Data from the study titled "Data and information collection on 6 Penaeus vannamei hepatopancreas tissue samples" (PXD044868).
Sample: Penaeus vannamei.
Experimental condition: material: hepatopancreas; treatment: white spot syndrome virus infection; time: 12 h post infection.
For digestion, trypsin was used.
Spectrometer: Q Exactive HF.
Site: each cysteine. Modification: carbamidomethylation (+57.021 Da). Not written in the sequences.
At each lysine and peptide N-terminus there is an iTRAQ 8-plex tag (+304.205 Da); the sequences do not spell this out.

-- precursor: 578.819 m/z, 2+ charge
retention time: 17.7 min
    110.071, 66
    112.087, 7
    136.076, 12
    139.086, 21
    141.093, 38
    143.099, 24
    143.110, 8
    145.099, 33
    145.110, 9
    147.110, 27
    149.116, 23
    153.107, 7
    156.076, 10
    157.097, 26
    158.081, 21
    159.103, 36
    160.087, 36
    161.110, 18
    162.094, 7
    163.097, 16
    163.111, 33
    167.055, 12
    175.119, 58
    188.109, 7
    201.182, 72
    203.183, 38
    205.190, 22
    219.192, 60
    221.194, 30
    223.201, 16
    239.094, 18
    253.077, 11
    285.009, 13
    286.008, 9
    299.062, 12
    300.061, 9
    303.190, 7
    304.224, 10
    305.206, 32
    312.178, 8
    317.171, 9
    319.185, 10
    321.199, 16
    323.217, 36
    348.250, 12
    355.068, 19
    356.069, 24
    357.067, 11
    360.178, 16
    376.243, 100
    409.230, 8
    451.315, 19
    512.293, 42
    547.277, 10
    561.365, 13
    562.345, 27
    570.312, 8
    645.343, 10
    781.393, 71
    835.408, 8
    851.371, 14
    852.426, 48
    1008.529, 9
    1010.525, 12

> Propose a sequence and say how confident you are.
  APGDLSHR [90%]

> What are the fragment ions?
* 110.071 = H immonium
* 112.087 = R-NH3 immonium
* 175.119 = y1
* 312.178 = y2
* 348.250 = a1
* 376.243 = b1
* 512.293 = y4
* 570.312 = prec-NH3++
* 645.343 = b4
* 781.393 = y7

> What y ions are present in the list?
y1, y2, y4 and y7.